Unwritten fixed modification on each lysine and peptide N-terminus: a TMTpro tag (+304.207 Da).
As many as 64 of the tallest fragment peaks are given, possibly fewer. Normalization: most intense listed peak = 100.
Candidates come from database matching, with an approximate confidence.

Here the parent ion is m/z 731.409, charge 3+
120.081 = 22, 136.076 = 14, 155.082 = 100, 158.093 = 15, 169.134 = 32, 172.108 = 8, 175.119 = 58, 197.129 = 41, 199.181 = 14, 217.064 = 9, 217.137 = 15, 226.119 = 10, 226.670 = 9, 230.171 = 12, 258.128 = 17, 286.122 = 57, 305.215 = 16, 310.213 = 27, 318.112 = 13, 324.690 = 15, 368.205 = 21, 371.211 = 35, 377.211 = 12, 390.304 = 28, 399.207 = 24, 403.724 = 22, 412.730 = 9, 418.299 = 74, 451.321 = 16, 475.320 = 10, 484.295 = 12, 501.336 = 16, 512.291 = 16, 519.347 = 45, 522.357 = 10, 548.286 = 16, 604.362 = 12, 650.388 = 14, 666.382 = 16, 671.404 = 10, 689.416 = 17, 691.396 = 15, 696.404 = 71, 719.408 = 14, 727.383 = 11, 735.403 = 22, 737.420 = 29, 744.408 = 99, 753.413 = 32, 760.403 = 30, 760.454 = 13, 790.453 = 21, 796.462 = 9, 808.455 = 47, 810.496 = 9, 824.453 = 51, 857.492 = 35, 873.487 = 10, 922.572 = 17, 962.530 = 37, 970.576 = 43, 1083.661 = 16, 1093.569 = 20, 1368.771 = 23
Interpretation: ITMSAPGM[+15.9949]ILLPVIMER [80%]; else ITM[+15.9949]SAPGMILLPVIMER [20%]
Protein: Sideroflexin-2 (SFXN2, Q96NB2) | Taxon: Homo sapiens | Observed mass: 2191.205 Da
Ion assignments, assuming the first:
120.081 = 22 = none, 136.076 = 14 = none, 155.082 = 100 = none, 158.093 = 15 = y1-NH3, 169.134 = 32 = none, 172.108 = 8 = none, 175.119 = 58 = y1, 197.129 = 41 = none, 199.181 = 14 = none, 217.064 = 9 = none, 217.137 = 15 = none, 226.119 = 10 = internal APG, 226.670 = 9 = none, 230.171 = 12 = none, 258.128 = 17 = none, 286.122 = 57 = none, 305.215 = 16 = intact tag, 310.213 = 27 = internal LPV, 318.112 = 13 = none, 324.690 = 15 = none, 368.205 = 21 = none, 371.211 = 35 = none, 377.211 = 12 = none, 390.304 = 28 = a1, 399.207 = 24 = none, 403.724 = 22 = none, 412.730 = 9 = none, 418.299 = 74 = b1, 451.321 = 16 = none, 475.320 = 10 = none, 484.295 = 12 = none, 501.336 = 16 = b2-H2O, 512.291 = 16 = none, 519.347 = 45 = b2, 522.357 = 10 = none, 548.286 = 16 = y4, 604.362 = 12 = none, 650.388 = 14 = b3, 666.382 = 16 = none, 671.404 = 10 = none, 689.416 = 17 = none, 691.396 = 15 = none, 696.404 = 71 = none, 719.408 = 14 = b4-H2O, 727.383 = 11 = y6-NH3, 735.403 = 22 = none, 737.420 = 29 = b4, 744.408 = 99 = y6, 753.413 = 32 = none, 760.403 = 30 = none, 760.454 = 13 = none, 790.453 = 21 = b5-H2O, 796.462 = 9 = none, 808.455 = 47 = b5, 810.496 = 9 = none, 824.453 = 51 = none, 857.492 = 35 = y7, 873.487 = 10 = none, 922.572 = 17 = none, 962.530 = 37 = b7, 970.576 = 43 = y8, 1083.661 = 16 = y9, 1093.569 = 20 = none, 1368.771 = 23 = none

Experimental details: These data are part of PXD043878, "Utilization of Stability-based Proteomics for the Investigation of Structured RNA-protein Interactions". The sample material stems from Homo sapiens. The enzyme used for digestion was trypsin. The instrument was Orbitrap Exploris 480, and the fragmentation method was HCD.